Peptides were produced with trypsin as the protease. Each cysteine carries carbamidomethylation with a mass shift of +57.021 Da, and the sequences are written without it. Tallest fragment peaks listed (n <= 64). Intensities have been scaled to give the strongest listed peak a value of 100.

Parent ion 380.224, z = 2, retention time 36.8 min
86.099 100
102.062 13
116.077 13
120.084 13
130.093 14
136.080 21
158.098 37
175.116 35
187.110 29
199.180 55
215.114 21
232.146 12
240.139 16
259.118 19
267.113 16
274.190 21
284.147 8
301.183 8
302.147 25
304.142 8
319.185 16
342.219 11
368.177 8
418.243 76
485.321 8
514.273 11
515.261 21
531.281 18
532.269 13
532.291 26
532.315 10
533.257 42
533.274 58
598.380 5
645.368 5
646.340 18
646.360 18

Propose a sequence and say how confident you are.
LLDVSGR
Est. probability: 95%

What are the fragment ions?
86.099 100 imm(L/I)
102.062 13 unassigned
116.077 13 unassigned
120.084 13 unassigned
130.093 14 unassigned
136.080 21 unassigned
158.098 37 unassigned
175.116 35 y1
187.110 29 unassigned
199.180 55 a2
215.114 21 y2-NH3
232.146 12 unassigned
240.139 16 unassigned
259.118 19 unassigned
267.113 16 unassigned
274.190 21 unassigned
284.147 8 unassigned
301.183 8 unassigned
302.147 25 y3-NH3
304.142 8 unassigned
319.185 16 unassigned
342.219 11 unassigned
368.177 8 unassigned
418.243 76 y4
485.321 8 unassigned
514.273 11 unassigned
515.261 21 y5-H2O
531.281 18 unassigned
532.269 13 unassigned
532.291 26 unassigned
532.315 10 unassigned
533.257 42 unassigned
533.274 58 y5
598.380 5 unassigned
645.368 5 unassigned
646.340 18 unassigned
646.360 18 y6

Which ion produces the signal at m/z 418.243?
m/z 418.243 is assigned as y4, that is, the last 4 residues (VSGR), charge 1+.